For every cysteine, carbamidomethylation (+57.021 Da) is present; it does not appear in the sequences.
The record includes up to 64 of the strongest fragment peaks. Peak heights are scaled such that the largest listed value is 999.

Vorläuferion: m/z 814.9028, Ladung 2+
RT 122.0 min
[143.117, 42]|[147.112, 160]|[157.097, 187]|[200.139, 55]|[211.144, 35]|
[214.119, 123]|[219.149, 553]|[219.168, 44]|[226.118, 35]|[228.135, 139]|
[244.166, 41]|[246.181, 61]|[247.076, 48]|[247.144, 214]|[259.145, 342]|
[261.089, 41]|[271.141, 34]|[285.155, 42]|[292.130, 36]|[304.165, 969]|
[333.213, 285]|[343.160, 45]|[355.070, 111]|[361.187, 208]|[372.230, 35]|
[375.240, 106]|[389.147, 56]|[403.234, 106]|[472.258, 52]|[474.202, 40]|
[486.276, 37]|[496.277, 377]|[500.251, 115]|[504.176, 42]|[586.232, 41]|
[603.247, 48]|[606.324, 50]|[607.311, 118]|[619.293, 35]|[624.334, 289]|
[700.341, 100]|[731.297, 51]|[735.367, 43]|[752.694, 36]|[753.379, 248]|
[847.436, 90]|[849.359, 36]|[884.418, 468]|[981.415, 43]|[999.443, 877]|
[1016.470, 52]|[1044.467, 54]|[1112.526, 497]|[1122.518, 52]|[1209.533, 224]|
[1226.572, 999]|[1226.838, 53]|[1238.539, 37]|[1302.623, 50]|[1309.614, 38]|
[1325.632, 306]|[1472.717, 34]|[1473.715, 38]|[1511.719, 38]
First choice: GVFVNLDMEQYSVK
Match confidence: 0.99
Mods: none | Chemical formula: C73H113N17O23S | Matched intensity: 83% | Bond coverage: 12 of 13 | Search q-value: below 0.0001 | Source protein: L-glutamate gamma-semialdehyde dehydrogenase (B9G79_12515, A0A1Z3NA48) | Measured neutral mass: 1627.791 Da
Matched peaks: 147.112 is y1 | 157.097 is b2 | 200.139 is int. NL-CO | 214.119 is int. VN | 219.149 is int. VF-CO | 228.135 is int. NL | 246.181 is y2 | 247.076 is int. DM | 247.144 is int. VF | 261.089 is int. ME | 292.130 is int. QY | 304.165 is b3 | 333.213 is y3 | 343.160 is int. NLD | 361.187 is int. FVN | 375.240 is a4 | 389.147 is int. MEQ | 403.234 is b4 | 474.202 is int. NLDM | 496.277 is y4 | 500.251 is b5-NH3 | 504.176 is int. DMEQ | 606.324 is y5-H2O | 607.311 is y5-NH3 | 624.334 is y5 | 735.367 is y6-H2O | 753.379 is y6 | 884.418 is y7 | 999.443 is y8 | 1112.526 is y9 | 1209.533 is y10-NH3 | 1226.572 is y10 | 1325.632 is y11 | 1472.717 is y12 | 1473.715 is y12 M+1

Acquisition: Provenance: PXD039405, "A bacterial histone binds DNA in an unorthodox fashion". Recorded for this sample: organism: Bdellovibrio bacteriovorus; material: cells; extract: whole cell extract; method: Q Exactive, HCD, 120 min gradient. Digested with trypsin. Fragmentation was done with HCD.